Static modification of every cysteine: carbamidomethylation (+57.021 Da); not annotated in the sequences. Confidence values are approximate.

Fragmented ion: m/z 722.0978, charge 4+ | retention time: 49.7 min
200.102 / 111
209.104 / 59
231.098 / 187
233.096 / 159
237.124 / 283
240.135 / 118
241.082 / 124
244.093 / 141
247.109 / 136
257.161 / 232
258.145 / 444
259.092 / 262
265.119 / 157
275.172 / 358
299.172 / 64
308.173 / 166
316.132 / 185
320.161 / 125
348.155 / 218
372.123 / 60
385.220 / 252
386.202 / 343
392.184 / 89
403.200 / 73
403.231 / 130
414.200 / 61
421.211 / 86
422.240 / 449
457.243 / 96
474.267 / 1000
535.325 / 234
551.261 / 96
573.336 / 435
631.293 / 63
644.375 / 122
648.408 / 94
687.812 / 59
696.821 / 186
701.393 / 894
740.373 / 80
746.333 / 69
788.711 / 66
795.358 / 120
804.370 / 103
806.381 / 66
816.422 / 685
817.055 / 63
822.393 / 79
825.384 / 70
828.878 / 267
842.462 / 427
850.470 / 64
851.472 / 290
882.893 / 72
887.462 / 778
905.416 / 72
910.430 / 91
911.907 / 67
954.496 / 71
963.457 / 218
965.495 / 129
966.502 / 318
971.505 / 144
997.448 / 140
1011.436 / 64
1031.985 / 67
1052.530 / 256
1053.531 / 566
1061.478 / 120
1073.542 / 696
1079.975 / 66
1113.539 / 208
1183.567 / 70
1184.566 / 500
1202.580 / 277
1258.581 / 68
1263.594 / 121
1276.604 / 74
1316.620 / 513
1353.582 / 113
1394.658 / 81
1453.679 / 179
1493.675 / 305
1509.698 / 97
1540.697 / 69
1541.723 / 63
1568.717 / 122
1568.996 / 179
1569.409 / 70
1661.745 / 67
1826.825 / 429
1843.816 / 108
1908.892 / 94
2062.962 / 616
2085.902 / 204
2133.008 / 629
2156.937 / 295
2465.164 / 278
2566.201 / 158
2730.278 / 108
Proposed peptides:
#1 GVYTTMVAHVTNASHNEWADGAVAQQK (confidence 99%)
PTMs: none | Molecular formula: C124H189N37O41S | Calculated mass: 2884.3562 Da | Error: +2.0 ppm | Share of listed intensity explained: 58% | Bond coverage: 21 of 26 | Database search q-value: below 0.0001 | From protein: Periplasmic binding protein domain-containing protein (TPHV1_210032, A0A0B7GT29) | Neutral mass: 2884.362 Da
Identified fragments:
y2	275.172
y3	403.231
y4	474.267
y5	573.336
y6	644.375
y7	701.393
y8	816.422
y9	887.462
y10	1073.542
y11	1202.580
y12	1316.620
y13	1453.679
y14	1540.697
y15++	806.381
y17	1826.825
y18++	963.457
y19	2062.962
y19++	1031.985
y22+++	788.711
y23	2465.164
y23+++	822.393
y24	2566.201
y25+++	910.430
b3	320.161
b4	421.211
y2-H2O	257.161
y2-NH3	258.145
y3-H2O	385.220
y3-NH3	386.202
y4-NH3	457.243
y11-H2O	1184.566
y17-NH3++	905.416
y18-NH3	1908.892
b4-H2O	403.200
int. AQ	200.102
int. AH	209.104
int. TM	233.096
int. YT-CO	237.124
int. NE	244.093
int. YT-H2O	247.109
int. YT	265.119
int. VAQ	299.172
int. VAH	308.173
int. EW	316.132
Probable second peptide in the scan: EEMSDSDIIFQK (2+, m/z 721.33): b2 259.092, y3 422.240, y4 535.325, y5 648.408, y7 850.470, y8 965.495, y9 1052.530, y10 1183.567

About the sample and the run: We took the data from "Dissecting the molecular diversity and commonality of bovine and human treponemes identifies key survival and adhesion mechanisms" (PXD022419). Conditions of this sample: organism: Treponema phagedenis; material: cell pellet. The enzyme used for digestion was trypsin. For these measurements the instrument was Q Exactive.